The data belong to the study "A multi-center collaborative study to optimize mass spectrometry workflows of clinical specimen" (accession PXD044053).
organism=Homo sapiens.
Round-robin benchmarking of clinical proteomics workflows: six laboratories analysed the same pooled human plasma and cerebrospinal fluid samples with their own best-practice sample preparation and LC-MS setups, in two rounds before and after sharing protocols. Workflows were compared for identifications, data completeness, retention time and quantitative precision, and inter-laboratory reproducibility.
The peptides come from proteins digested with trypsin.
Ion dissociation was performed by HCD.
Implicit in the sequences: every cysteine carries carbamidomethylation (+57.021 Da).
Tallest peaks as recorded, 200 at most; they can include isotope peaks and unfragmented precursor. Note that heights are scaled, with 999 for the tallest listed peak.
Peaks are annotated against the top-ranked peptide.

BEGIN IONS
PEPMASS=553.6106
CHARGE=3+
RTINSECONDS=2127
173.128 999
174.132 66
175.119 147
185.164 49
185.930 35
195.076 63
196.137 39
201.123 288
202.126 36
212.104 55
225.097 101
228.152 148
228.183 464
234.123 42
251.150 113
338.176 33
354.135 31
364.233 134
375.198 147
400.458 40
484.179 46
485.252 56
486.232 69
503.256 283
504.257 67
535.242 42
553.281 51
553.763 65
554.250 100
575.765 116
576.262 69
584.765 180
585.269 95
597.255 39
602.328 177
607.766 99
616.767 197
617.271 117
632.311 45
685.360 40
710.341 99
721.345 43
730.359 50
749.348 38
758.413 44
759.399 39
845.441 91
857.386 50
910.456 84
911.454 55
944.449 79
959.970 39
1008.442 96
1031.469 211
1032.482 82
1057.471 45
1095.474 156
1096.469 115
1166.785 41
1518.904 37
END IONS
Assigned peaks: [(175.119, "y1"), (375.198, "y3"), (503.256, "y4"), (602.328, "y5"), (1008.442, "y9"), (1095.474, "y10"), (616.767, "y11^2"), (201.123, "b2"), (910.456, "b9"), (485.252, "y4-H2O"), (486.232, "y4-NH3"), (685.360, "y6-CH4SO"), (1031.469, "y10-CH4SO"), (584.765, "y11-CH4SO^2"), (607.766, "y11-H2O^2"), (721.345, "y13-NH3^2"), (173.128, "a2"), (225.097, "internal-HS"), (251.150, "internal-LH"), (364.233, "internal-ILH"), (174.132, "a2 M+1"), (202.126, "b2 M+1"), (504.257, "y4 M+1"), (585.269, "y11-CH4SO^2 M+1"), (617.271, "y11^2 M+1"), (911.454, "b9 M+1"), (1032.482, "y10-CH4SO M+1"), (1096.469, "y10 M+1")]
Putative peptide: TVILHSGSDM[Oxidation]VQAER
Probability correct: 0.99
Lower-ranked matches: none in contention
PTMs: oxidation on M10
Chemical formula: C68H115N21O25S
Monoisotopic mass: 1657.8094 Da
Explained intensity: 66%
Protein: Complement C3 (C3, P01024)
Organism: Homo sapiens
Termini: one end was not made by the enzyme
Order not fixed by the main ion series: T1-V2, G7-D9, A13-E14